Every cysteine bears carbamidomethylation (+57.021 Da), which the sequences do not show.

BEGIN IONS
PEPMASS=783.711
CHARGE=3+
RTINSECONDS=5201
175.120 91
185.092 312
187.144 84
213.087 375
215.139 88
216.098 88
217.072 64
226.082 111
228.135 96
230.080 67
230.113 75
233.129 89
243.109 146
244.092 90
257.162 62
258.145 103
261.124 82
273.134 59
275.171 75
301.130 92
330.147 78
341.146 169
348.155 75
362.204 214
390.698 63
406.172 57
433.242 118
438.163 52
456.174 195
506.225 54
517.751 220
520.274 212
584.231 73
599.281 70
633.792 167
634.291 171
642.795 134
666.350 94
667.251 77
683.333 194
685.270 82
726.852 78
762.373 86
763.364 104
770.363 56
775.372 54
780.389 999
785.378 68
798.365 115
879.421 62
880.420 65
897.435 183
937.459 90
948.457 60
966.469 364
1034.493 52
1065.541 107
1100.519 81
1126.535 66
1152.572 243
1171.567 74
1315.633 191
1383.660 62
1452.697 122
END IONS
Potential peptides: {"PDQDQTLVHYSVWPYSASQK": "99%"}
Mods: none; Elemental formula: C106H153N27O34; Monoisotopic mass: 2348.1073 Da; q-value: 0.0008; Observed mass: 2348.111 Da; Specificity: one end was not made by the enzyme
Interpreted peaks:
275.171,y2
362.204,y3
433.242,y4
520.274,y5
683.333,y6
780.389,y7
390.698,y7^2
966.469,y8
1065.541,y9
1152.572,y10
1315.633,y11
1452.697,y12
726.852,y12^2
1126.535,y19^2
213.087,b2
341.146,b3
456.174,b4
584.231,b5
798.365,b7
897.435,b8
1034.493,b9
517.751,b9^2
599.281,b10^2
642.795,b11^2
1383.660,b12
785.378,b13^2
257.162,y2-18
258.145,y2-17
762.373,y7-18
763.364,y7-17
948.457,y8-18
438.163,b4-18
879.421,b8-18
633.792,b11-18^2
634.291,b11-17^2
185.092,a2
187.144,internal TL-28
215.139,internal TL
216.098,internal SQ
230.113,internal QT
233.129,internal PY-28
244.092,internal DQ
261.124,internal PY
273.134,internal HY-28
301.130,internal HY
330.147,internal PYS-18
348.155,internal PYS
506.225,internal PYSAS
880.420,b8-18+i

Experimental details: Source species: Bombyx mori. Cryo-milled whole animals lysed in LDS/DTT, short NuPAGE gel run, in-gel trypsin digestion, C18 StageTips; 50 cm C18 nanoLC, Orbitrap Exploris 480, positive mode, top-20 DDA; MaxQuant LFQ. Sample conditions: material: whole animal; time: egg, freshly laid (white); stage: egg. Digestion enzyme: trypsin. Tandem mass spectra were obtained on Orbitrap Exploris 480 by means of HCD fragmentation.